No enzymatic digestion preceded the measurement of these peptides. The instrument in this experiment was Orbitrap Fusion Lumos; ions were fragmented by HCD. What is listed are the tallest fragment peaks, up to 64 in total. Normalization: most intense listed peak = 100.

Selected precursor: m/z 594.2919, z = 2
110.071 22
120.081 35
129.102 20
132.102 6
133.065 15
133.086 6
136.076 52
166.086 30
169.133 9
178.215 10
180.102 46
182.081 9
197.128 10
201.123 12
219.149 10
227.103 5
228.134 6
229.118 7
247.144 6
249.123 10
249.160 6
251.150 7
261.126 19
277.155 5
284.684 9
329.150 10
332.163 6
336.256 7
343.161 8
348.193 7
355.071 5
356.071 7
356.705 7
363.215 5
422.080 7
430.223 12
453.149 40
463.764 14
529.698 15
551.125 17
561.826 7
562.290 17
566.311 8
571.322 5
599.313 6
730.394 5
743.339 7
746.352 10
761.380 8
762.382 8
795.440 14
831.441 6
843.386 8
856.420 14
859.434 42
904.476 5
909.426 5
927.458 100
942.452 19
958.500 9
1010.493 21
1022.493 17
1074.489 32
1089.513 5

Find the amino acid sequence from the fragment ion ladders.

The neutral mass of the precursor (m/z 594.2919, 2+) is 1186.569 Da.

y ladder from the C-terminus, baseline water + proton = 19.018:
y1 166.086: +147.068 = F
y2 329.150: +163.064 = Y
y(n) 743.339: +414.189 = an unresolved gap
y(n) 856.420: +113.081 = L/I
y(n) 927.458: +71.038 = A
y(n) 1074.489: +147.031 = M(+15.99)
Mass difference, last y ion to MH+: 113.09 = L/I

b series, read from the N-terminus, starting from a proton (1.007):
b2 261.126: +260.119 = perhaps L/I + M(+15.99), or P + Y (order unknown)
b3 332.163: +71.037 = A
b(n) 730.394: +398.231 = an unresolved gap
b(n) 859.434: +129.040 = E
b(n) 1022.493: +163.059 = Y
Mass difference, last b ion to MH+ minus H2O: 147.07 = F

b 730.394 plus y 743.339 differs from the neutral mass plus two protons by 285.15 = perhaps E + R, or V + W (order unknown)

Combined: LM(+15.99)AL[285.15]EYF. These steps give only the mass of each gap. L is written for L/I.

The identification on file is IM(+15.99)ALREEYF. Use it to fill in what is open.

285.15 = RE (calculated 285.144)
Total: 1186.569 Da calculated, 1186.569 Da from the precursor.

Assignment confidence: 99%
Peak assignments: 120.081 is F immonium; 136.076 is Y immonium; 166.086 is y1; 197.128 is b2-CH4SO; 261.126 is b2; 329.150 is y2; 332.163 is b3; 430.223 is b7²⁺; 562.290 is parent-CH4SO²⁺; 730.394 is b6; 743.339 is y5; 795.440 is b7-CH4SO; 831.441 is a7; 856.420 is y6; 859.434 is b7; 927.458 is y7; 958.500 is b8-CH4SO; 1010.493 is y8-CH4SO; 1022.493 is b8; 1074.489 is y8